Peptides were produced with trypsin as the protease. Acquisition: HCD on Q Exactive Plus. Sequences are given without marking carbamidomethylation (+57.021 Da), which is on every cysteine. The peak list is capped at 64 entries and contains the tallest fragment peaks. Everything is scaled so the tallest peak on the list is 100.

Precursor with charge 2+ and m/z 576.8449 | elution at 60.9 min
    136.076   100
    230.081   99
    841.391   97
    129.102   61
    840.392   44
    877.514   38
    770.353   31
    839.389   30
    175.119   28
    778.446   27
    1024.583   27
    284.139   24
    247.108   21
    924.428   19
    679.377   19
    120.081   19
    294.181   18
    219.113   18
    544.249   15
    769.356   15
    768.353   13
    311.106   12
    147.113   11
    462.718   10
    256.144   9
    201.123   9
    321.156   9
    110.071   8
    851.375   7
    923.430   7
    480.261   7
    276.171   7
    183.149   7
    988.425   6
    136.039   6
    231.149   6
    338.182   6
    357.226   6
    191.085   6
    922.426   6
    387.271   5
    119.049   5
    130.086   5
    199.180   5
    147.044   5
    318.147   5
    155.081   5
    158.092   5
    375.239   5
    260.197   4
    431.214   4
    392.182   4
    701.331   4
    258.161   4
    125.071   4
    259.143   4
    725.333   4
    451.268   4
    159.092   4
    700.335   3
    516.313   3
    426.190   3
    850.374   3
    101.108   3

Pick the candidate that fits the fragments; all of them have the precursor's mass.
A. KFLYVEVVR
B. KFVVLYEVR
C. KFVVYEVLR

C = KFVVYEVLR. Matched b and y ions by option: 4 for A, 7 for B and 9 for C.

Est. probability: 0.99
Fragment ions: [(136.076, "immonium Y"), (877.514, "y7+"), (175.119, "y1+"), (778.446, "y6+"), (1024.583, "y8+"), (679.377, "y5+"), (120.081, "immonium F"), (276.171, "b2+"), (357.226, "b3-H2O+"), (387.271, "y3+"), (158.092, "y1-NH3+"), (375.239, "b3+"), (392.182, "internal-VYE"), (258.161, "b2-H2O+"), (259.143, "b2-NH3+"), (516.313, "y4+"), (101.108, "a1+")]